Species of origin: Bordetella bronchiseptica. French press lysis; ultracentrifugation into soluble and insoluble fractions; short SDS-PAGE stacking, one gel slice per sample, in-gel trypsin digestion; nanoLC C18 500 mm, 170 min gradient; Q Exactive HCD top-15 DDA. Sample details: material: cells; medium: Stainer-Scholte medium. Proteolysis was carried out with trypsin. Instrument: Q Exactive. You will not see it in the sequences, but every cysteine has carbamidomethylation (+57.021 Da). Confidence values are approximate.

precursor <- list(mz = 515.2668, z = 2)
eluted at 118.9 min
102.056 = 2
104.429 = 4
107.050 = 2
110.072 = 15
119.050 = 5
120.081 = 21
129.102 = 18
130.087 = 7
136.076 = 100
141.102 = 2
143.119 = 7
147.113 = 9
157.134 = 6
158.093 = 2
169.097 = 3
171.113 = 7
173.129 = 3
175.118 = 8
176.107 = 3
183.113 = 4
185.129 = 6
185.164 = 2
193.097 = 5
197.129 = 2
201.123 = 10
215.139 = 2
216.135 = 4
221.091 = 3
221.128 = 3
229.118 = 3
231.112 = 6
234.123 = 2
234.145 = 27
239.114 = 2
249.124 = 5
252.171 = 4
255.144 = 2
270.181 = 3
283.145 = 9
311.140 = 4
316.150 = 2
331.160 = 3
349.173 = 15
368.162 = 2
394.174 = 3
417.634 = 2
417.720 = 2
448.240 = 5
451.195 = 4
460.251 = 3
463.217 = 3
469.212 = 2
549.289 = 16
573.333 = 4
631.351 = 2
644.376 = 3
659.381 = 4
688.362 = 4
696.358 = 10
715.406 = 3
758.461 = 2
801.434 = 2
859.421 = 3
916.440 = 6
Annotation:
147.11: y1
234.15: y2
349.17: y3
448.24: y4
549.29: y5
696.36: y6
859.42: y7
916.44: y8
171.11: b2
129.10: y1-H2O
130.09: y1-NH3
216.14: y2-H2O
331.16: y3-H2O
143.12: a2
173.13: TV-CO internal
183.11: TV-H2O internal
193.10: GY-CO internal
201.12: TV internal
221.09: GY internal
221.13: FT-CO internal
231.11: FT-H2O internal
249.12: FT internal
283.15: YF-CO internal
311.14: YF internal
316.15: TVD internal
368.16: GYF internal
463.22: FTVD internal
469.21: GYFT internal
120.08: imm. F
136.08: imm. Y
Plausible peptides:
1. LGYFTVDSK (99%)
Calculated mass: 1028.5179 Da
Error: +1.2 ppm
Share of listed intensity explained: 73%
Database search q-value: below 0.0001
Order taken from the database: none